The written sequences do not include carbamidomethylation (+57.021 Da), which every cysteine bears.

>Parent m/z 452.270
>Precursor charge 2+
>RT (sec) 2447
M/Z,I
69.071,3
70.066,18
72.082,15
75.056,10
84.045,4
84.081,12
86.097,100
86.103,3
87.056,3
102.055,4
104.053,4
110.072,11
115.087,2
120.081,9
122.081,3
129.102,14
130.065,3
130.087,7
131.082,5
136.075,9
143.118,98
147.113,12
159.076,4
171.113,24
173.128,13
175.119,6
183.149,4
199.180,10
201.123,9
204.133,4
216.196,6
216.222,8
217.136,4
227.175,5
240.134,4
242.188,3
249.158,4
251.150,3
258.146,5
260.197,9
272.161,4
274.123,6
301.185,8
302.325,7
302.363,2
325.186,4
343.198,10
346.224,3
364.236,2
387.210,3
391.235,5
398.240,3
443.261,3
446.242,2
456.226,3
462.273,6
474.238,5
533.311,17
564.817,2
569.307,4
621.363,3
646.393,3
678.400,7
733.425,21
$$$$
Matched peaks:
147.113 → y1 +K
260.197 → y2 +I
391.235 → y3 +M
462.273 → y4 +A
533.311 → y5 +A
646.393 → y6 +L
733.425 → y7 +S
171.113 → b2 +GI
258.146 → b3 +S
129.102 → y1-H2O
130.087 → y1-NH3
242.188 → y2-H2O
240.134 → b3-H2O
143.118 → a2
443.261 → p-H2O^2+
173.128 → internal-IS-CO
201.123 → internal-IS
272.161 → internal-SLA
274.123 → internal-AAM
343.198 → internal-SLAA
84.081 → imm(K-NH3)
86.097 → imm(L/I)
104.053 → imm(M)
Candidate: GISLAAMIK
Confidence in the match: 0.99
Formula: C40H74N10O11S
Bond coverage: 7 of 8
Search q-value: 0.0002
Protein match: Pyruvate, phosphate dikinase (QR46_0698, A0A132NZX6)
Organism: Giardia duodenalis

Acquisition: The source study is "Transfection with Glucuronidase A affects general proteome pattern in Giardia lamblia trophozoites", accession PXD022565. Organism: Giardia duodenalis assemblage B. Sample conditions: strain: WBC6; material: trophozoites; genotype: wild type (untransfected); medium: modified TYI-S-33. The digest was prepared with trypsin. These are HCD spectra acquired on Q Exactive HF.